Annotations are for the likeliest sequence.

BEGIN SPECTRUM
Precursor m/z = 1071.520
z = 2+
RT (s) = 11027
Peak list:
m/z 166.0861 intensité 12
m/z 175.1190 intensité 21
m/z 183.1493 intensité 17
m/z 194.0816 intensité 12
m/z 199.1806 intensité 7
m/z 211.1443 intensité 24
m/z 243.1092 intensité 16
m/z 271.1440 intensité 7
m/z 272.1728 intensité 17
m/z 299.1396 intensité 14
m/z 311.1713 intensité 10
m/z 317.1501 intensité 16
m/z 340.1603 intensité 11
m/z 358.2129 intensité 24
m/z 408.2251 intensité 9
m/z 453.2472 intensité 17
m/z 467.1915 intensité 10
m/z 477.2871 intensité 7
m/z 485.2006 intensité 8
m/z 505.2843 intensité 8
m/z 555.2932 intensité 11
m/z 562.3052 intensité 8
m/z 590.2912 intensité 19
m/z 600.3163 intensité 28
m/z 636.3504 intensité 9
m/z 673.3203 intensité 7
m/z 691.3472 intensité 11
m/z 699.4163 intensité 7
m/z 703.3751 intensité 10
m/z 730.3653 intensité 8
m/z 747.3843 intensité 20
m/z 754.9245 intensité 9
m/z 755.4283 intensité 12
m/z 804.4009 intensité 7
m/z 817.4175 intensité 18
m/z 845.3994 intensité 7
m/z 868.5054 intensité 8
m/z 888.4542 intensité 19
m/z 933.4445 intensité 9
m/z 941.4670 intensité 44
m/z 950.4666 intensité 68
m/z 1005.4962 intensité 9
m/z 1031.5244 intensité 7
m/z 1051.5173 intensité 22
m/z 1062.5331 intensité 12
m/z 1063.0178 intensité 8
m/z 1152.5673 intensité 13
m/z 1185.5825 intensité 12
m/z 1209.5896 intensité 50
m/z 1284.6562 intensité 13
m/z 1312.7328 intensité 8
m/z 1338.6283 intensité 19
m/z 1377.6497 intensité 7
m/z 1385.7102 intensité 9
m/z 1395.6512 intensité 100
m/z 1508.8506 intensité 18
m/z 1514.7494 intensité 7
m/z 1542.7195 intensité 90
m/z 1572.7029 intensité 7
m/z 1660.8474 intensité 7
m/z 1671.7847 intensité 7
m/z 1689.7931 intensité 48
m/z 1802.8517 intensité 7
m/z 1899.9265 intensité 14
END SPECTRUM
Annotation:
* 175.1190 = y1
* 183.1493 = int PL-CO
* 211.1443 = int PL
* 243.1092 = b3
* 340.1603 = b4
* 358.2129 = int PLF
* 453.2472 = b5
* 505.2843 = int PLFF
* 562.3052 = int PLFFG
* 590.2912 = y5
* 600.3163 = b6
* 691.3472 = int PLFFGE
* 703.3751 = y6
* 747.3843 = b7
* 804.4009 = b8
* 817.4175 = y7
* 845.3994 = y15++
* 888.4542 = y8
* 933.4445 = b9
* 941.4670 = y17-H2O++
* 950.4666 = y17++
* 1005.4962 = y18-H2O++
* 1051.5173 = y9
* 1152.5673 = y10
* 1209.5896 = y11
* 1338.6283 = y12
* 1377.6497 = y13-H2O
* 1395.6512 = y13
* 1542.7195 = y14
* 1671.7847 = y15-H2O
* 1689.7931 = y15
* 1899.9265 = y17
Best candidate: GGQPLFFGEGTYANLS[+27.9949]QTAR - 55%; else GGQPLFFGEGTYANLSQT[+27.9949]AR - 35%
These differ only in where the modification sits.

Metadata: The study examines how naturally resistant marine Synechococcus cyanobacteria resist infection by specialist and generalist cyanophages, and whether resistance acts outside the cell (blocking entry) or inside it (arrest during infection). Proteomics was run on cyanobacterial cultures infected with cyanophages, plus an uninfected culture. Experimental condition: organism: Synechococcus; treatment: cyanophage infection. Proteins were subjected to digestion with trypsin. Fragmentation: HCD; instrument: Q Exactive.